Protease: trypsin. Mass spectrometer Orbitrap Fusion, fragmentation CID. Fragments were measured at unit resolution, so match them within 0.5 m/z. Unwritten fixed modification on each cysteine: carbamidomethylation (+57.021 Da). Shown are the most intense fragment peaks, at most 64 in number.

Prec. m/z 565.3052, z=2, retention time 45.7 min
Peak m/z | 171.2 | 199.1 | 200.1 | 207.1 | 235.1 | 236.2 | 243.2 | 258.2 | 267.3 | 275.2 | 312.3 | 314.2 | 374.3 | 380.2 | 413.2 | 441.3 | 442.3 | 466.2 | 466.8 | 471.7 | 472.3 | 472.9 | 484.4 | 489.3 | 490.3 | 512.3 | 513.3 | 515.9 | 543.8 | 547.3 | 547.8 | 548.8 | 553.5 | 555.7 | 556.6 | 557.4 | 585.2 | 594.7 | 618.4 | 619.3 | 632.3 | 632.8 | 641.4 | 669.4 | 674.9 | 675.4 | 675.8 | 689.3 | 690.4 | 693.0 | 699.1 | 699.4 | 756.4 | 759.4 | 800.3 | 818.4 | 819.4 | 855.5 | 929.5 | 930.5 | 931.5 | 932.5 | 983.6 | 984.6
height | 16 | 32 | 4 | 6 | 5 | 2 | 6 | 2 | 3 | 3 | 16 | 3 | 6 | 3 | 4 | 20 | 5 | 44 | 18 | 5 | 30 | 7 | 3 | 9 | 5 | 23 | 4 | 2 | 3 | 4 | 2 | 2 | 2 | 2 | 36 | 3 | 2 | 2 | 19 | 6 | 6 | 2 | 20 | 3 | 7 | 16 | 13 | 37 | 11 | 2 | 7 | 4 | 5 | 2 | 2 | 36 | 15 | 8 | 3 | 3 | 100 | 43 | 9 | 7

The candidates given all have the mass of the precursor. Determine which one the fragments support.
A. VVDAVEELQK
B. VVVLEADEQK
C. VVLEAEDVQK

Selected: C, VVLEAEDVQK. Match counts for b and y ions: 9 for A, 7 for B and 17 for C.

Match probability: 0.99
Assignments: 171.2 -> a2, 199.1 -> b2, 258.2 -> y2-NH3, 275.2 -> y2, 312.3 -> b3, 374.3 -> y3, 413.2 -> a4, 441.3 -> b4, 442.3 -> b4 M+1, 466.2 -> y8²⁺, 472.3 -> y4-NH3, 484.4 -> a5, 489.3 -> y4, 512.3 -> b5, 513.3 -> b5 M+1, 556.6 -> precursor-H2O²⁺, 618.4 -> y5, 619.3 -> y5 M+1, 641.4 -> b6, 689.3 -> y6, 690.4 -> y6 M+1, 756.4 -> b7, 800.3 -> y7-H2O, 818.4 -> y7, 819.4 -> y7 M+1, 855.5 -> b8, 931.5 -> y8, 932.5 -> y8 M+1, 983.6 -> b9, 984.6 -> b9 M+1